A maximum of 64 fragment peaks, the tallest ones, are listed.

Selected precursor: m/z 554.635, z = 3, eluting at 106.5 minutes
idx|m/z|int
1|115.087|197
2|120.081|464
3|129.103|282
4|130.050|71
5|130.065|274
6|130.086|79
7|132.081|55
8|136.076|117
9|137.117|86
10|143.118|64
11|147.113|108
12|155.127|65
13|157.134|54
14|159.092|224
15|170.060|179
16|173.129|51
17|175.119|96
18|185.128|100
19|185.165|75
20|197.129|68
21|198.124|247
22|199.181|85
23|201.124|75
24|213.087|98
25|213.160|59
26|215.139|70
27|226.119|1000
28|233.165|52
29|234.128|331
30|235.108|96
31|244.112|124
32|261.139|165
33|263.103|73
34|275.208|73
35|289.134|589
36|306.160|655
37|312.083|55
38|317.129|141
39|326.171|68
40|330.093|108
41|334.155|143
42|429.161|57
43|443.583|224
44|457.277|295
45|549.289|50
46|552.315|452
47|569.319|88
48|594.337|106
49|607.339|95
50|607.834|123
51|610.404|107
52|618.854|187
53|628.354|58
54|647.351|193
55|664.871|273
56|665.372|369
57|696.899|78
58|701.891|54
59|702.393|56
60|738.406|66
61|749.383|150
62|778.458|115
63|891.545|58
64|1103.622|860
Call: WFPQPDILAHPNVK (confidence 0.99)
Explained intensity: 62% | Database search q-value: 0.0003 | Species: Drosophila melanogaster | Neutral mass: 1660.883 Da | Residues whose order the peaks leave open: P3-Q4, P5-D6, P11-V13
Peak assignments: Imm-F at 120.081 | y1-H2O at 129.103 | y1-NH3 at 130.086 | y1 at 147.113 | int LA-CO at 157.134 | Imm-W at 159.092 | int LA at 185.128 | int PQ-CO at 198.124 | int PD at 213.087 | int PQ at 226.119 | a2 at 306.160 | int PDI at 326.171 | b2 at 334.155 | y12^3 at 443.583 | y4 at 457.277 | y10^2 at 552.315 | y5 at 594.337 | y11-H2O^2 at 607.339 | y11-NH3^2 at 607.834 | int PDILAH at 647.351 | y12^2 at 664.871 | y6 at 665.372 | y13^2 at 738.406 | b13-H2O^2 at 749.383 | y7 at 778.458 | y8 at 891.545 | y10 at 1103.622

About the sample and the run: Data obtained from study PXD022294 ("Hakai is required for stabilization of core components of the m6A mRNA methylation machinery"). Source organism: Drosophila melanogaster. Sample details: strain: S2R+; material: cells; silac mix: Hakai knockdown (heavy) vs lacZ control knockdown (light), forward. Enzyme: trypsin. For these measurements the instrument was Q Exactive Plus and fragmentation was done by HCD.